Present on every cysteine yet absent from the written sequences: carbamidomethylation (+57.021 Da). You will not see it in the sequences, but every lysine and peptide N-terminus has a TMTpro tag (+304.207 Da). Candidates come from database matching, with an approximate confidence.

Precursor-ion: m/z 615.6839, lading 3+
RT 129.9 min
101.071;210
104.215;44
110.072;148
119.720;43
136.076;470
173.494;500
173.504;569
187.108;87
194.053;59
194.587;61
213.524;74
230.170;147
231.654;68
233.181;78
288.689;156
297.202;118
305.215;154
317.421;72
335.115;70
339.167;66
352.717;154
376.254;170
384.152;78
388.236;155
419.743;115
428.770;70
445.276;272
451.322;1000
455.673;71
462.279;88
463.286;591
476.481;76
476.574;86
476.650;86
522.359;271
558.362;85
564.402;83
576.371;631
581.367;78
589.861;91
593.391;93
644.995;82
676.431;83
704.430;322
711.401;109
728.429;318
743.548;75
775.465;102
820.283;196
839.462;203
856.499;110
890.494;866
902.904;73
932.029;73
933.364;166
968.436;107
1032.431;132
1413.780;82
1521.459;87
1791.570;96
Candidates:
* ASLQADVQNYK [99%]
Modified residues: only the fixed ones; Chemical formula: C69[13C]14H135N17[15N]4O25; Calculated mass: 1844.0289 Da; Share of listed intensity explained: 52%; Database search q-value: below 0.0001; Protein match: Kinetochore protein NDC80 homolog (Ndc80, Q9D0F1); Protein positions: 301-311
What each peak is: 451.322 is y1, 890.494 is b6, 576.371 is b3, 463.286 is b2, 136.076 is Y immonium, 704.430 is b4, 728.429 is y3, 445.276 is b2-H2O, 101.071 is Q immonium, 839.462 is y4-NH3, 376.254 is b1, 305.215 is intact tag, 711.401 is y3-NH3, 775.465 is b5, 558.362 is b3-H2O, 676.431 is a4

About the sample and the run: This one is from Mus musculus. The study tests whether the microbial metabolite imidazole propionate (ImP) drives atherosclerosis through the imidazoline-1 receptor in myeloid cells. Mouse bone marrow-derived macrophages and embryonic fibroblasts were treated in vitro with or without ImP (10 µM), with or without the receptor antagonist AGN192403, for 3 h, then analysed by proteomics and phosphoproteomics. Protease: trypsin. The mass spectrometer used was Orbitrap Fusion, with HCD as the fragmentation method.